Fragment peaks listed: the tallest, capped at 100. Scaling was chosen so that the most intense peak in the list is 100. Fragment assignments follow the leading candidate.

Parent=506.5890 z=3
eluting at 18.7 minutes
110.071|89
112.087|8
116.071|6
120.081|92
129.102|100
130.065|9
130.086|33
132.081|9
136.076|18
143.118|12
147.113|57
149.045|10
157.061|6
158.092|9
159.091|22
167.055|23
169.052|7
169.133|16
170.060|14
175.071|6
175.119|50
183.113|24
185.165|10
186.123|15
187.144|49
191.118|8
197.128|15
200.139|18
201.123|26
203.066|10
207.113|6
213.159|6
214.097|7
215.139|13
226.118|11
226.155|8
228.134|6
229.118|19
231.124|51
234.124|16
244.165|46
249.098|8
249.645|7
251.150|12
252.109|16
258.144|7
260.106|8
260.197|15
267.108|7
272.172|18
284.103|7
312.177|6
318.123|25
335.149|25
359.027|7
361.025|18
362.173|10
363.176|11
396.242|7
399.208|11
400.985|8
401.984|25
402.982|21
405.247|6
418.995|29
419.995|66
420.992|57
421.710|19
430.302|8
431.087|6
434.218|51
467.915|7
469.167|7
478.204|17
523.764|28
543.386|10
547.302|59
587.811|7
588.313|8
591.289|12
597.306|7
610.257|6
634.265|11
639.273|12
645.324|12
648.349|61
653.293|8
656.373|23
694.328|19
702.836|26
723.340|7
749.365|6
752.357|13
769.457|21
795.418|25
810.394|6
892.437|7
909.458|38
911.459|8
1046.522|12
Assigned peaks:
120.081	imm F
110.071	imm H
648.349	y5
547.302	y4
434.218	y3
175.119	y1
909.458	y7
523.764	y8++
201.123	a2
702.836	y11++
318.123	y2-NH3
335.149	y2
795.418	y6
694.328	y11-NH3++
229.118	b2
1046.522	y8
645.324	y10++
591.289	b5-H2O
362.173	b6++
158.092	y1-NH3
112.087	imm R-NH3
588.313	y9++ isotope
723.340	b6
587.811	y9++
892.437	y7-NH3
Sequence: LDDKHNFTLVC(+57.02)R (0.99)
Modifications: carbamidomethylation on C11
Chemical formula: C65H104N20O20S
Theoretical neutral mass: 1516.7456 Da
Mass error: -0.3 ppm
Matched intensity: 37%
Backbone bonds with an ion: 11 of 11
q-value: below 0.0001
Protein: YrdC-like domain-containing protein (VSAL_I1156, B6EJA9)
Position in protein: 59-70
Protein's organism: Aliivibrio salmonicida
Precursor neutral mass: 1516.745 Da
Order not fixed by the main ion series: none

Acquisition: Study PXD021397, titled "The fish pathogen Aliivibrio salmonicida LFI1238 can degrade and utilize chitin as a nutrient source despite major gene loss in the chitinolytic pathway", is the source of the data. Organism: Aliivibrio salmonicida LFI1238. The digestion used trypsin. Tandem mass spectra were obtained on Q Exactive by means of HCD fragmentation.